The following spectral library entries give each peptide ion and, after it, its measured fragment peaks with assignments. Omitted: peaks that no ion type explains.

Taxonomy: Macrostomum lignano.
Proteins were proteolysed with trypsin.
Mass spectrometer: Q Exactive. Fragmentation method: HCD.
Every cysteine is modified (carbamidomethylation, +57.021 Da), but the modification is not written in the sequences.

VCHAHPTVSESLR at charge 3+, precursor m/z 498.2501
102.055 11% "Imm-E"
110.072 100% "Imm-H"
133.043 22% "Imm-C(cam)"
175.119 64% "y1"
232.112 7% "a2"
260.108 11% "b2"
271.177 6% "y2-NH3"
369.134 25% "internal CHA"
375.235 19% "y3"
397.166 21% "b3"
444.745 7% "y8++"
468.204 19% "b4"
504.279 19% "y4"
506.194 9% "internal CHAH"
577.266 12% "a5"
591.312 57% "y5"
605.262 10% "b5"
690.380 58% "y6"
791.425 32% "y7"
870.466 7% "y8-H2O"
888.479 81% "y8"
Conf.: very high, 99%

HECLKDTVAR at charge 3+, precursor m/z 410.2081
102.055 18% "Imm-E"
110.072 100% "Imm-H"
112.087 12% "Imm-R-NH3"
133.043 37% "Imm-C(cam)"
158.092 18% "y1-NH3"
175.119 75% "y1"
267.108 14% "b2"
345.224 13% "y3"
446.272 18% "y4"
561.299 27% "y5"
Conf.: very high, 98%

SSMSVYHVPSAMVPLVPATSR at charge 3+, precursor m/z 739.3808
104.053 19% "Imm-M"
110.072 7% "Imm-H"
136.076 7% "Imm-Y"
147.076 2% "a2"
158.092 2% "y1-NH3"
169.097 2% "internal PA"
175.071 2% "b2"
175.119 5% "y1"
183.149 20% "internal PL-CO"
185.092 2% "internal PS"
197.128 2% "internal VP"
211.144 42% "internal PL"
237.134 2% "internal HV"
256.129 2% "internal PSA"
263.139 2% "internal VY"
266.148 4% "y5++"
270.145 3% "internal PAT"
288.101 2% "b3-H2O"
301.130 2% "internal YH"
310.212 13% "internal VPL"
387.169 2% "internal PSAM"
400.199 6% "internal VYH"
420.751 8% "y8++"
434.236 2% "y4"
474.201 2% "b5-H2O"
513.279 2% "y5-H2O"
514.262 7% "y5-NH3"
531.289 68% "y5"
573.767 2% "b11++"
630.358 17% "y6"
743.441 9% "y7"
764.340 5% "a7"
774.323 2% "b7-H2O"
792.336 15% "b7"
840.495 100% "y8"
863.409 5% "a8"
873.395 4% "b8-H2O"
891.404 34% "b8"
939.566 3% "y9"
1118.534 2% "a11"
1128.512 3% "b11-H2O"
1146.528 11% "b11"
1277.566 11% "b12"
1376.639 4% "b13"
Conf.: very high, 99%

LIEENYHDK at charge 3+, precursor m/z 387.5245
102.055 15% "Imm-E"
110.072 59% "Imm-H"
129.103 100% "y1-H2O"
130.087 19% "y1-NH3"
136.076 45% "Imm-Y"
147.113 21% "y1"
199.181 43% "a2"
227.176 5% "b2"
262.140 15% "y2"
394.172 5% "y6-H2O++"
399.198 20% "y3"
416.159 3% "internal YHD"
458.694 14% "y7-H2O++"
562.265 12% "y4"
676.305 12% "y5"
805.349 11% "y6"
916.380 4% "y7-H2O"
934.392 11% "y7"
Conf.: very high, 99%

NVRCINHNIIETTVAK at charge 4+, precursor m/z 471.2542
102.055 17% "Imm-E"
110.072 31% "Imm-H"
129.102 32% "y1-H2O"
130.086 24% "y1-NH3"
147.113 28% "y1"
186.124 8% "a2"
200.139 14% "y2-H2O"
201.123 8% "y2-NH3"
218.150 43% "y2"
252.110 6% "internal NH"
317.218 21% "y3"
365.194 4% "internal INH"
418.265 13% "y4"
439.208 5% "b7-NH3++"
447.721 29% "b7++"
496.230 20% "b8-NH3++"
504.743 100% "b8++"
519.313 15% "y5"
552.772 4% "b9-NH3++"
561.285 32% "b9++"
617.825 4% "b10++"
630.345 9% "y6-H2O"
648.356 20% "y6"
757.378 9% "b6"
Conf.: very high, 99%

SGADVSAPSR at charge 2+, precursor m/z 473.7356
112.087 5% "Imm-R-NH3"
117.066 14% "a2"
145.061 46% "b2"
175.119 34% "y1"
198.088 8% "b3-H2O"
216.098 22% "b3"
240.135 13% "internal VSA-H2O"
244.093 8% "internal GAD"
258.145 10% "internal VSA"
286.139 11% "internal ADV"
313.114 7% "b4-H2O"
331.125 33% "b4"
342.178 17% "y3-NH3"
359.204 22% "y3"
430.241 19% "y4"
517.274 100% "y5"
616.343 27% "y6"
731.369 27% "y7"
802.405 6% "y8"
Conf.: very high, 99%